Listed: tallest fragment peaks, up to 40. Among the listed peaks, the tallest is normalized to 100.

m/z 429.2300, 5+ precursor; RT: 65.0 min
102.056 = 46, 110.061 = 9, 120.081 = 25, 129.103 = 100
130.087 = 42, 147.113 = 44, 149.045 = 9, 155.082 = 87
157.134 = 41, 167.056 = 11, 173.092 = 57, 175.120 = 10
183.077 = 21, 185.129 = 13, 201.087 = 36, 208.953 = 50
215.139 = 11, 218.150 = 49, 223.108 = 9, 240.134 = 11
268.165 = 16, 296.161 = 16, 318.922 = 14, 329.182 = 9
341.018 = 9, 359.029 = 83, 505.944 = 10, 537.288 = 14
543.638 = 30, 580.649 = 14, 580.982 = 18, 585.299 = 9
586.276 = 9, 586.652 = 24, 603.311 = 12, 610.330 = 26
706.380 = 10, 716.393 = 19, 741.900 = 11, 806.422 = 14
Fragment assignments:
  102.06 a1
  129.10 y1-18
  130.09 y1-17
  147.11 y1
  157.13 int. AI-28
  173.09 a2
  183.08 b2-18
  185.13 int. AI
  201.09 b2
  218.15 y2
  296.16 b3-18
  329.18 y3-18
  505.94 y12^3
  543.64 y13^3
  585.30 y5-18
  586.65 y14^3
  603.31 y5
  610.33 y15^3
  716.39 y6
Proposed sequence: EAIAELEREKEKLQQEAK
Est. probability: 90%
Modifications: none | Calculated mass: 2141.1328 Da | Precursor mass error: -8.9 ppm | Matched intensity: 57% | Cleavages seen: 9 of 17 | Protein's organism: Homo sapiens | Measured neutral mass: 2141.114 Da

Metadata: The sample analysed here came from Homo sapiens. The sample: material: peripheral blood mononuclear cells; treatment: untreated control; extract: nuclear proteins; method: Q Exactive LC-MS/MS. The proteins were cleaved with trypsin. The fragmentation method was HCD.